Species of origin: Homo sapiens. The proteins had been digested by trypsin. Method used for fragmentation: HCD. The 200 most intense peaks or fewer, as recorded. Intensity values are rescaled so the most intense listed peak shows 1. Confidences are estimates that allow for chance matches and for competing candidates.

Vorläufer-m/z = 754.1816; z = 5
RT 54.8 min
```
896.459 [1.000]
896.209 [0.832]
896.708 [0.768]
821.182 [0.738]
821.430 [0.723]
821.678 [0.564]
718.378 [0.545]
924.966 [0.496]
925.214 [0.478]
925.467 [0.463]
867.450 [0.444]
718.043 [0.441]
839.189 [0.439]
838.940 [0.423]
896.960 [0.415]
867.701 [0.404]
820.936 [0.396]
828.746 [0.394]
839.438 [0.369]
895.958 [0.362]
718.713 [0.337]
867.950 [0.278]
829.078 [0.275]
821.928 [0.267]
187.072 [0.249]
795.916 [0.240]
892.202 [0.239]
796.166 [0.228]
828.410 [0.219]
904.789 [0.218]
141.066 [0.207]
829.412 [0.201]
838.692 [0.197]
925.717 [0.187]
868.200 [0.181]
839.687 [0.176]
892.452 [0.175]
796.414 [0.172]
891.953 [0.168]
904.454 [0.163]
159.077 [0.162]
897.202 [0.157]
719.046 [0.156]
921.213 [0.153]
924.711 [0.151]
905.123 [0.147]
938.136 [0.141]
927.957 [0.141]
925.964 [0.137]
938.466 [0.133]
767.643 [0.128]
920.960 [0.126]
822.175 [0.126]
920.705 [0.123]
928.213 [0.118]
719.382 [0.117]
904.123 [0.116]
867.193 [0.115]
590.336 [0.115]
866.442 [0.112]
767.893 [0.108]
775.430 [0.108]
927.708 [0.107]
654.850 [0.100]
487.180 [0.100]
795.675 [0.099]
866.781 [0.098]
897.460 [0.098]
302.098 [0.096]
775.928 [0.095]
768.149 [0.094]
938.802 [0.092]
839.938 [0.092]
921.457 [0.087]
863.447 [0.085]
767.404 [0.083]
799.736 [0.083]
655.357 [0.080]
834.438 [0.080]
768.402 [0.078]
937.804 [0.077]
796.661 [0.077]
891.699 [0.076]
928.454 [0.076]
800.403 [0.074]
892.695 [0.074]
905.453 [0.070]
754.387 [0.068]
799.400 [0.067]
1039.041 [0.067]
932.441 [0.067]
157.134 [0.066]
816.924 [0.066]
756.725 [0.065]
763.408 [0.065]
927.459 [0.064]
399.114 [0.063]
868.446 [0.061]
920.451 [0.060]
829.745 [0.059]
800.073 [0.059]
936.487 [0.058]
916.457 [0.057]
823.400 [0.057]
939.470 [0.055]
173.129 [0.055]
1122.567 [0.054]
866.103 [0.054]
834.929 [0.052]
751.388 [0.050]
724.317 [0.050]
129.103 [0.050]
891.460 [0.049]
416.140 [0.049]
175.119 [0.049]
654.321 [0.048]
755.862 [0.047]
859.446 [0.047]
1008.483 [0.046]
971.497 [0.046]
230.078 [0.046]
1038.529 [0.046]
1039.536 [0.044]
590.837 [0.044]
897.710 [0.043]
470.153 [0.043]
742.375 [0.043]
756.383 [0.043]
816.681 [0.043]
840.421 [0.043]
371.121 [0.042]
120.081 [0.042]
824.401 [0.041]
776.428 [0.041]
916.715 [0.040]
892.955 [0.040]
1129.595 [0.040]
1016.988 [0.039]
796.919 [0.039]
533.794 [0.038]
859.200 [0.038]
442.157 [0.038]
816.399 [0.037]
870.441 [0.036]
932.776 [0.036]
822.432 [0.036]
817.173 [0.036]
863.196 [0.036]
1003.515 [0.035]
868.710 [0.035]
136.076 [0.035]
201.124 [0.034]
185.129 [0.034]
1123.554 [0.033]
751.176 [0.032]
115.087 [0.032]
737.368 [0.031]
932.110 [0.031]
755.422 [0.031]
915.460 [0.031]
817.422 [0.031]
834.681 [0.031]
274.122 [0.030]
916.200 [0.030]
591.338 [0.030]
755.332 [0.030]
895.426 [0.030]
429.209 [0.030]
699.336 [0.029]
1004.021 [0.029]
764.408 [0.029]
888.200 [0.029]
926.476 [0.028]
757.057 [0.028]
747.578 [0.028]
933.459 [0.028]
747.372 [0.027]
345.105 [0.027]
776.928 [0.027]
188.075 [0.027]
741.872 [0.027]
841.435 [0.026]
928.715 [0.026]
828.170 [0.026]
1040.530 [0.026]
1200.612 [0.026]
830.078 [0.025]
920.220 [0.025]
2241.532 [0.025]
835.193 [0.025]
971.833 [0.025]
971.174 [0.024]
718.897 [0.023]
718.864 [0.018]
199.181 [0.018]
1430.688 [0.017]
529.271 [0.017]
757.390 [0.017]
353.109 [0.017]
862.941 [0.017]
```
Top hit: ADDNATIRVTNLSEDTRETDLQELFRPFGSISR (firm)
Modifications: none
Formula: C159H256N48O58
Calculated monoisotopic mass: 3765.8558 Da
Intensity explained: 26%
Cleavages seen: 18 of 32
Source protein: Eukaryotic translation initiation factor 3 subunit G (EIF3G, O75821)
Position in protein: 235-267
Residues the ladder does not order: A1-D2, T6-R8, T16-D20, L21-Q22, F25-R26, P27-S32
What each peak is:
- 718.378: y18+++ isotope
- 718.043: y18+++
- 828.746: y21+++ isotope
- 718.713: y18+++ 2nd isotope
- 829.078: y21+++ 2nd isotope
- 187.072: b2
- 828.410: y21+++
- 904.789: y23+++ 2nd isotope
- 829.412: y21+++ 3rd isotope
- 904.454: y23+++ isotope
- 159.077: a2
- 719.046: y18+++ 3rd isotope
- 905.123: y23+++ 3rd isotope
- 938.136: y24+++ isotope
- 927.957: b17-H2O++
- 938.466: y24+++ 2nd isotope
- 904.123: y23+++
- 590.336: y10++
- 866.442: y22+++ isotope
- 775.430: y13++
- 654.850: y11++
- 487.180: b5
- 866.781: y22+++ 2nd isotope
- 302.098: b3
- 775.928: y13++ isotope
- 938.802: y24+++ 3rd isotope
- 799.736: y20+++ isotope
- 655.357: y11++ isotope
- 937.804: y24+++
- 928.454: b17-H2O++ isotope
- 800.403: y20+++ 3rd isotope
- 799.400: y20+++
- 756.725: y19+++ isotope
- 763.408: y7
- 399.114: b4-NH3
- 800.073: y20+++ 2nd isotope
- 866.103: y22+++
- 416.140: b4
- 175.119: y1
- 590.837: y10++ isotope
- 470.153: b5-NH3
- 742.375: b14-H2O++ isotope
- 756.383: y19+++
- 120.081: Imm-F
- 776.428: y13++ 2nd isotope
- 533.794: y9++
- 591.338: y10++ 2nd isotope
- 429.209: b8++
- 764.408: y7 isotope
- 757.057: y19+++ 2nd isotope
- 776.928: y13++ 3rd isotope
- 188.075: b2 isotope
- 741.872: b14-H2O++
- 529.271: b10++
- 757.390: y19+++ 3rd isotope